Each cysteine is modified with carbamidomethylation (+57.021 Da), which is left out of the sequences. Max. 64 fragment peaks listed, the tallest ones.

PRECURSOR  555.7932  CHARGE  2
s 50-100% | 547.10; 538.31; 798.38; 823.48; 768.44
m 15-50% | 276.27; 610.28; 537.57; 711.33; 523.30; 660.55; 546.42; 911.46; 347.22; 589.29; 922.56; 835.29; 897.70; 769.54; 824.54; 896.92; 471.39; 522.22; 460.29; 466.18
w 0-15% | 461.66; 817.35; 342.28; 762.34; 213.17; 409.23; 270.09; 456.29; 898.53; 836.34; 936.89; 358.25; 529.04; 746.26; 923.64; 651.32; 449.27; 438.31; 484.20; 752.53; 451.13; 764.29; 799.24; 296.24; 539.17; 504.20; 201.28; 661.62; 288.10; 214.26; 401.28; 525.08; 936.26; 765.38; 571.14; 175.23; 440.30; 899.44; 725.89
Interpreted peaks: [(175.23, "y1 +R"), (276.27, "y2 +T"), (347.22, "y3 +A"), (460.29, "y4 +L"), (589.29, "y5 +E"), (660.55, "y6 +A"), (823.48, "y7 +Y"), (922.56, "y8 +V"), (288.10, "b3 +STV"), (451.13, "b4 +Y"), (522.22, "b5 +A"), (651.32, "b6 +E"), (764.29, "b7 +L"), (835.29, "b8 +A"), (270.09, "b3-H2O"), (504.20, "b5-H2O"), (746.26, "b7-H2O"), (817.35, "b8-H2O"), (547.10, "precursor-H2O++"), (661.62, "y6 isotope"), (824.54, "y7 isotope"), (836.34, "b8 isotope"), (923.64, "y8 isotope")]
Candidate sequences:
- STVYAELATR: very strong
Precursor error: +0.1 ppm
Explained intensity: 41%
Bonds covered: 8 of 9
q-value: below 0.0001

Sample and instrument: Derived from Verticillium longisporum. Recorded for this sample: strain: Vl43; material: culture supernatant (exoproteome); medium: simulated xylem medium; time: 4 days in test medium after 4 days pre-culture. Proteolysis was carried out with trypsin. The fragmentation method was CID, and the measurements were made on LTQ Orbitrap Velos. MS2 resolution: low (0.5 m/z tolerance).